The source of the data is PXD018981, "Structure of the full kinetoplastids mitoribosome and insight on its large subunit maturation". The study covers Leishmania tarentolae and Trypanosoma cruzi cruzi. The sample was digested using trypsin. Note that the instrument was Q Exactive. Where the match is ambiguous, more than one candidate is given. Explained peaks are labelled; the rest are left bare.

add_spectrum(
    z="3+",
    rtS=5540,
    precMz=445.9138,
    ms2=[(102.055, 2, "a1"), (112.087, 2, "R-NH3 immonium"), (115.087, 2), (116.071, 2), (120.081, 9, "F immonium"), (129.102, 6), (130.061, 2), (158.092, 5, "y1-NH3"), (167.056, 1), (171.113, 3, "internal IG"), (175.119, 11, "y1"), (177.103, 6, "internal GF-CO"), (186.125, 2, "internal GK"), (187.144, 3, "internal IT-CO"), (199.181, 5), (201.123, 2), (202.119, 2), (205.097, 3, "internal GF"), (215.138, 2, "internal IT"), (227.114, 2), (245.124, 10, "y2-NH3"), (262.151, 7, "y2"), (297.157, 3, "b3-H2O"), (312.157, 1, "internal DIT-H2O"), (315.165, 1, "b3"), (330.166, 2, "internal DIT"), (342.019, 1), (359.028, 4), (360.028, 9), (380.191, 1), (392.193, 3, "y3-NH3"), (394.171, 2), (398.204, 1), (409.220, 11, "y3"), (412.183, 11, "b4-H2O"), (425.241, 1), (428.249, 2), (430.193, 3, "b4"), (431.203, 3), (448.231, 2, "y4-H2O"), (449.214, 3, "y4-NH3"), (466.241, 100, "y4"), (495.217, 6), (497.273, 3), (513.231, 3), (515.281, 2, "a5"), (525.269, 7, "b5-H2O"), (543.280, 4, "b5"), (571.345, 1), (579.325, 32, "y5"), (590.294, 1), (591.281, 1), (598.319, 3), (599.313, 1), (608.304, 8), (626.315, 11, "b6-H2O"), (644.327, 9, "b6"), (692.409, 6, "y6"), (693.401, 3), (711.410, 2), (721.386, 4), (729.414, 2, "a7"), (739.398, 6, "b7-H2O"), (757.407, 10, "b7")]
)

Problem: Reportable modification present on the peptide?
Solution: No modification to report.

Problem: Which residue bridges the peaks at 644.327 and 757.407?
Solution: Here the gap is 113.080, a match for leucine or isoleucine (L/I) with its residue mass of 113.084.

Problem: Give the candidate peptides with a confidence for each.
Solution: EGKDITLIGFSR
Certainty: high, 99%

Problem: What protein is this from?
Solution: Pyruvate dehydrogenase E1 component subunit beta (LtaPh_2518000, A0A640KP99, Leishmania tarentolae), residues 225 to 236.